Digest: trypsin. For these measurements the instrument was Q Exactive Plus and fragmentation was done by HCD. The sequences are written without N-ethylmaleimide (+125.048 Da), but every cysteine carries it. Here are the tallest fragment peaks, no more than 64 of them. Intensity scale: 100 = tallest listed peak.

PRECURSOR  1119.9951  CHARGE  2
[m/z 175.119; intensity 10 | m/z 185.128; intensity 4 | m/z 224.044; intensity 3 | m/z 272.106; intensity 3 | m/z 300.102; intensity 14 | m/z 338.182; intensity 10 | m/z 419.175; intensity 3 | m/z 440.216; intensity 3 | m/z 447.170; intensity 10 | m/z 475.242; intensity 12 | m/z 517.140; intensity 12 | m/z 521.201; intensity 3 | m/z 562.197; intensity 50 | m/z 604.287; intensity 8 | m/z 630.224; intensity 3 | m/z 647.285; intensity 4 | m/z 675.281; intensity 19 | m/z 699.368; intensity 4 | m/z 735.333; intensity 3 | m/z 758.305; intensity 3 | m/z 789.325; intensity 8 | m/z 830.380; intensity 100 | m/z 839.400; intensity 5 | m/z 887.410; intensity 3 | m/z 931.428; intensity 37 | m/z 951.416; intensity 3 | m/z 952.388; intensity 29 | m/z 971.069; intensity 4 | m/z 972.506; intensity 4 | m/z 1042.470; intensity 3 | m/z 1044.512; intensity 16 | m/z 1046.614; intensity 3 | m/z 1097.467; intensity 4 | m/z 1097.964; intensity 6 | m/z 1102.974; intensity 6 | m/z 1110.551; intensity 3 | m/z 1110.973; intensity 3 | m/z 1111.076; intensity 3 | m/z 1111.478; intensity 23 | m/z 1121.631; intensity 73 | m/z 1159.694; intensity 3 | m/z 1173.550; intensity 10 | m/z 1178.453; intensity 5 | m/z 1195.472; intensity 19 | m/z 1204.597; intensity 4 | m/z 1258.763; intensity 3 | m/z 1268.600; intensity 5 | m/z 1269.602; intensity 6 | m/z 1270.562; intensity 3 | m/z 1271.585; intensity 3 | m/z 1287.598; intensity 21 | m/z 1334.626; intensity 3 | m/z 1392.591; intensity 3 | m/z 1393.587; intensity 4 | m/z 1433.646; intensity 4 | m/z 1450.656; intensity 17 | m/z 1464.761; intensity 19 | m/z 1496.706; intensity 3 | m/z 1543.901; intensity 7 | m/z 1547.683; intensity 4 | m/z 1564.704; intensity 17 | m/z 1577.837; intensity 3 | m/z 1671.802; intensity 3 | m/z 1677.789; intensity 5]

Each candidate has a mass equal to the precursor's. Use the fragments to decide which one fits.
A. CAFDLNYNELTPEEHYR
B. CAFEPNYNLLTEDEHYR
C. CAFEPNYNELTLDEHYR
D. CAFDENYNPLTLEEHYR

A = CAFDLNYNELTPEEHYR. Number of matched b and y ions: 20 for A, 7 for B, 7 for C and 11 for D.

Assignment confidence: near certain
Annotation: y1 +R (175.12); y2 +Y (338.18); y3 +H (475.24); y4 +E (604.29); y6 +PE (830.38); y7 +T (931.43); y8 +L (1044.51); y9 +E (1173.55); y10 +N (1287.60); y11 +Y (1450.66); y12 +N (1564.70); y13 +L (1677.79); y13(2+) (839.40); b2 +CA (300.10); b3 +F (447.17); b4 +D (562.20); b5 +L (675.28); b6 +N (789.33); b7 +Y (952.39); b9 +NE (1195.47); y10-NH3 (1270.56); y11-NH3 (1433.65); y12-NH3 (1547.68); b9-NH3 (1178.45); b11-NH3 (1392.59); a2 (272.11); a3 (419.18); a5 (647.29); p-NH3(2+) (1111.48); internal NYNE (521.20); b11-NH3 M+1 (1393.59)